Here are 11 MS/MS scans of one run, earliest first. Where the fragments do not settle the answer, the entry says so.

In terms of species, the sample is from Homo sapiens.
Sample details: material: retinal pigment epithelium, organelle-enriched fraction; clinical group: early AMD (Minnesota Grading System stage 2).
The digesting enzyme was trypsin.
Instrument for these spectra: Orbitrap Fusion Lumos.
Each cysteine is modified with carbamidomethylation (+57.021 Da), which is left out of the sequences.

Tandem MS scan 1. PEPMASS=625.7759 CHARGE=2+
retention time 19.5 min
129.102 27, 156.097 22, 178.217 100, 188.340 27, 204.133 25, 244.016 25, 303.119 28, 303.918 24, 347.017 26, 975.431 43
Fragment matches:
204.13 → y2
975.43 → y8
129.10 → y1-H2O
ID: M[Oxidation]KENHEFDGK
P(correct): 0.60
Measured neutral mass: 1249.537 Da

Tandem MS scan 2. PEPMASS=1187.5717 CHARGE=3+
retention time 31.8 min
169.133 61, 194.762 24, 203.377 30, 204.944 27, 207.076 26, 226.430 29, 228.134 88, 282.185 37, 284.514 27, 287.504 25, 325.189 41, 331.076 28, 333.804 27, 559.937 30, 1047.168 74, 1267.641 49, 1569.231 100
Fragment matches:
1267.64 → y12
1569.23 → y29(2+)
228.13 → b2
325.19 → b3
ID: LNPVPGSYPTQSCHPHLSPSHPVSQTQHASGQK
P(correct): 0.60
Measured neutral mass: 3559.693 Da

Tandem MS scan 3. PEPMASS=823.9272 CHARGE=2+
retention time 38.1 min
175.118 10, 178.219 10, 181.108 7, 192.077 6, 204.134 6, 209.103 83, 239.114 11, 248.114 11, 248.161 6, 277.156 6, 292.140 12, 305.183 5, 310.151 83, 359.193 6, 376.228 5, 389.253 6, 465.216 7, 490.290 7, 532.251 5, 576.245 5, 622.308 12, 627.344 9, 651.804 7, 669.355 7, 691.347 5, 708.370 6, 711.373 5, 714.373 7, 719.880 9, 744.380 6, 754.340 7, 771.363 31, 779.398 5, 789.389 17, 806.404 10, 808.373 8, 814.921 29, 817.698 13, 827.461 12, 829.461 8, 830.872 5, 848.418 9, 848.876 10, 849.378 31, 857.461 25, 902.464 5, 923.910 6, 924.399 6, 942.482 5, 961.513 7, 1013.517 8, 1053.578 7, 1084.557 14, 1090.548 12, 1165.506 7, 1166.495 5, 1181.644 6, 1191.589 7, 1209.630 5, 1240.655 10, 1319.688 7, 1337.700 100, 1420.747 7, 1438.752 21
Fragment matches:
1240.66 → y12
1337.70 → y13
669.36 → y13(2+)
1438.75 → y14
719.88 → y14(2+)
209.10 → b2
310.15 → b3
1319.69 → y13-H2O
1420.75 → y14-H2O
711.37 → y14-NH3(2+)
779.40 → y15-H2O(2+)
292.14 → b3-H2O
181.11 → a2
814.92 → p-H2O(2+)
239.11 → internal HT
ID: AHTPPGNAEVTTNIPK
P(correct): 0.60
Measured neutral mass: 1645.840 Da

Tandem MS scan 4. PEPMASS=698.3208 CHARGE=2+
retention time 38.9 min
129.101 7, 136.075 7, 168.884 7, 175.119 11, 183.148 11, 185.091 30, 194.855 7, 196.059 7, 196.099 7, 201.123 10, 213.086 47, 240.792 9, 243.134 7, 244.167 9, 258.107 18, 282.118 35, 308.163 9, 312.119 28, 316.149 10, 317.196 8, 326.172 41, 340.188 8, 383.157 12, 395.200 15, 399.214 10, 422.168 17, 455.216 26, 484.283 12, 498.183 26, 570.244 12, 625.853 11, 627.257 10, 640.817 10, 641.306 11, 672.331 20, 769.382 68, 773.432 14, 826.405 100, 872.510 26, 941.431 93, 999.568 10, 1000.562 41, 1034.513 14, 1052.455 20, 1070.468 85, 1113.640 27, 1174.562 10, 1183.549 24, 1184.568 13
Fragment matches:
175.12 → y1
317.20 → y3
672.33 → y6
769.38 → y7
826.41 → y8
941.43 → y9
1070.47 → y10
1183.55 → y11
640.82 → y12(2+)
213.09 → b2
326.17 → b3
455.22 → b4
570.24 → b5
627.26 → b6
1052.46 → y10-H2O
308.16 → b3-H2O
185.09 → a2
243.13 → internal LE
340.19 → internal PLE
ID: DPLEDGPPEEAAR
P(correct): 0.99
Formula: C58H90N16O24
Precursor mass error: -3.1 ppm
Share of listed intensity explained: 59%
Cleavages seen: 9 of 12
Measured neutral mass: 1394.627 Da

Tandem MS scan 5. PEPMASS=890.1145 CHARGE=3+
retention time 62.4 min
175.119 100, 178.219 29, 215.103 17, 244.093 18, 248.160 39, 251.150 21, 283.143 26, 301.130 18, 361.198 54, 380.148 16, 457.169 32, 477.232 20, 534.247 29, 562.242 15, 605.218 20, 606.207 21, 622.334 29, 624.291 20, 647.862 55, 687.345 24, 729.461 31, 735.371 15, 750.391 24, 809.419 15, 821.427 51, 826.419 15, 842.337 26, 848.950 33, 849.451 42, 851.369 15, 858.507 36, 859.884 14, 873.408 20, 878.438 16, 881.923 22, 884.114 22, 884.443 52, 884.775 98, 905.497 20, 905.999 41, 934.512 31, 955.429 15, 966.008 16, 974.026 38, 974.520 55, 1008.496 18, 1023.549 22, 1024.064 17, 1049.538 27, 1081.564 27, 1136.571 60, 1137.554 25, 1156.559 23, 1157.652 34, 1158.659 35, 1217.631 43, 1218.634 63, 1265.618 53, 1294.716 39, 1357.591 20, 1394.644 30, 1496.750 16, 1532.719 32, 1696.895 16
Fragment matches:
175.12 → y1
729.46 → y6
858.51 → y7
1157.65 → y10
1294.72 → y11
647.86 → y11(2+)
1696.90 → y15
848.95 → y15(2+)
905.50 → y16(2+)
974.03 → y17(2+)
1023.55 → y18(2+)
244.09 → b2
605.22 → b5-H2O
606.21 → b5-NH3
842.34 → b7-NH3
955.43 → b8-NH3
1357.59 → b12-NH3
884.11 → p-H2O(3+)
884.44 → p-NH3(3+)
849.45 → y15(2+) iso1
884.78 → p-NH3(3+) iso1
906.00 → y16(2+) iso1
974.52 → y17(2+) iso1
1158.66 → y10 iso1
ID: QDTYDVHLSLSDHGNKEQLTVIR
P(correct): 0.90
Formula: C114H182N34O40
Precursor mass error: -1.3 ppm
Share of listed intensity explained: 45%
Cleavages seen: 10 of 22
Measured neutral mass: 2667.322 Da
Apparently also in the isolation window: VDATEESDLAQQYGVR, 2+, precursor 890.92. Ions: b2 215.10, y5 622.33, y6 750.39, y7 821.43, y8 934.51, y9 1049.54, y10 1136.57, y12 1394.64

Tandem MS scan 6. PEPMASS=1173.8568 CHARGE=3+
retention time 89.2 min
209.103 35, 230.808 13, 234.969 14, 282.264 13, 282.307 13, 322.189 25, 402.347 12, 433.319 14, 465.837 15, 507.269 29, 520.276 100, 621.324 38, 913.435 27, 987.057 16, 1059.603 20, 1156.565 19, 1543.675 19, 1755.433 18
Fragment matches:
520.28 → y4
621.32 → y5
913.44 → y7
209.10 → b2
322.19 → b3
507.27 → b5
ID: AHIANPSGASTECFVTDNADGTYQVEYTPFEK
P(correct): 0.60
Measured neutral mass: 3518.549 Da

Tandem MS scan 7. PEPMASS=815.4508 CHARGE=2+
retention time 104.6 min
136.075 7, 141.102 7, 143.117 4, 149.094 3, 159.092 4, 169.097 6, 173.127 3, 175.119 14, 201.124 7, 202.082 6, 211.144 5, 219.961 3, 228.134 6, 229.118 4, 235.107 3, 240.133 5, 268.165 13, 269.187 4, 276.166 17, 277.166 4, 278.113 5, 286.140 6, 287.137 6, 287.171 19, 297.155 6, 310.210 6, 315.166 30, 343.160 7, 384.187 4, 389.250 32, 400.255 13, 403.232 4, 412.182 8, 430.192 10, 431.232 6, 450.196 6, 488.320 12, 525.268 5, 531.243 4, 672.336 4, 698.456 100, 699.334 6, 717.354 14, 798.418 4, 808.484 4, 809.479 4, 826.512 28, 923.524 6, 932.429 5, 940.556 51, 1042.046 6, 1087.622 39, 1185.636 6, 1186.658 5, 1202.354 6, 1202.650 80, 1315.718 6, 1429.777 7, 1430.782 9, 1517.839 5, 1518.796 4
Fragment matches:
175.12 → y1
276.17 → y2
389.25 → y3
488.32 → y4
698.46 → y6
826.51 → y7
940.56 → y8
1087.62 → y9
1202.65 → y10
1429.78 → y13
201.12 → b2
315.17 → b4
809.48 → y7-NH3
923.52 → y8-NH3
240.13 → b3-H2O
297.16 → b4-H2O
525.27 → b6-H2O
672.34 → b7-H2O
173.13 → a2
287.17 → a4
202.08 → internal SGG
211.14 → internal PL
228.13 → internal GGI
229.12 → internal ID
286.14 → internal GID
310.21 → internal PLV
343.16 → internal GGID
1430.78 → y13 iso1
ID: LSGGIDFNQPLVITR
P(correct): 0.99
Formula: C73H120N20O22
Precursor mass error: -1.0 ppm
Share of listed intensity explained: 73%
Cleavages seen: 11 of 14
Measured neutral mass: 1628.887 Da

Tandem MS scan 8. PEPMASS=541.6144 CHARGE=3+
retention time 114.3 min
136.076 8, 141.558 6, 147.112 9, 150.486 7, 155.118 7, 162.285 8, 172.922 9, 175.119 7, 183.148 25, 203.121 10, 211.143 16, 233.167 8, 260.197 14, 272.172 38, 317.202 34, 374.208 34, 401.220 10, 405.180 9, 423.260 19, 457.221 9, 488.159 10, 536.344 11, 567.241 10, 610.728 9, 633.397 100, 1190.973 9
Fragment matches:
147.11 → y1
260.20 → y2
423.26 → y3
536.34 → y4
633.40 → y5
317.20 → y5(2+)
233.17 → a2
183.15 → internal IP-CO
211.14 → internal IP
374.21 → internal PLY
405.18 → internal FQE
488.16 → internal QEDD
136.08 → immonium Y
ID: LFQEDDEIPLYLK
P(correct): 0.90
Formula: C76H115N15O24
Precursor mass error: -1.6 ppm
Share of listed intensity explained: 68%
Cleavages seen: 5 of 12
Measured neutral mass: 1621.821 Da

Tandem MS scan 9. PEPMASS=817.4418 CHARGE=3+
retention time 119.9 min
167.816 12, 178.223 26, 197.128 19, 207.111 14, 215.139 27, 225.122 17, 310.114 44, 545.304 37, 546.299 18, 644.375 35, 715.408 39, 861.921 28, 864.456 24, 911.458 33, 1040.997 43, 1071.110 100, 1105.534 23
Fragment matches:
864.46 → y8
1071.11 → y20(2+)
310.11 → b3
ID: DGHPVVVNILIGRTDFRDGSIAV
P(correct): 0.60
Measured neutral mass: 2449.304 Da

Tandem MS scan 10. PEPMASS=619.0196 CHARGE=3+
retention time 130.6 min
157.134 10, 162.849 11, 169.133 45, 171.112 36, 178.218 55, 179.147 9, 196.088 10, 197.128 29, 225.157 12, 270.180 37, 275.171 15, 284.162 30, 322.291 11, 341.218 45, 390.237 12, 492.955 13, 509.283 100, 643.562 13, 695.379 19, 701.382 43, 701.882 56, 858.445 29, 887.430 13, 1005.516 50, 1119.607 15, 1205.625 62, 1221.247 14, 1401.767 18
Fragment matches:
275.17 → y2
509.28 → y4
695.38 → y6
858.45 → y7
1005.52 → y8
1205.63 → y10
1401.77 → y12
701.38 → y12(2+)
171.11 → b2
270.18 → b3
341.22 → b4
169.13 → internal PV-CO
197.13 → internal PV
284.16 → internal PVS
701.88 → y12(2+) iso1
ID: GLVAIPVSIFYSVPHQK
P(correct): 0.99
Formula: C89H139N21O22
Precursor mass error: -1.8 ppm
Share of listed intensity explained: 76%
Cleavages seen: 10 of 16
Measured neutral mass: 1854.037 Da

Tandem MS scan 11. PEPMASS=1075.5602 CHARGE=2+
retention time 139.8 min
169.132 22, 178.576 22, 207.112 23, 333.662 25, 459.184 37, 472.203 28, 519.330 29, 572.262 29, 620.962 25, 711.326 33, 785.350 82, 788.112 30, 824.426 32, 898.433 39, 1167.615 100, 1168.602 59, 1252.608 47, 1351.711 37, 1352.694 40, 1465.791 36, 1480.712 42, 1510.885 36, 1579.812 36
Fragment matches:
785.35 → y6
898.43 → y7
1167.62 → y10
1351.71 → y12
1465.79 → y13
572.26 → b6
824.43 → y15-H2O(2+)
ID: VANAESLNAIGVLIYMDQTK
P(correct): 0.90
Formula: C94H156N24O31S
Precursor mass error: -1.4 ppm
Share of listed intensity explained: 40%
Cleavages seen: 6 of 19
Measured neutral mass: 2149.106 Da
Apparently also in the isolation window: NSEQIVEVGEELINEYASK, 2+, precursor 1076.03. Ions: b4 459.18, y6 711.33, y11 1252.61, y13 1480.71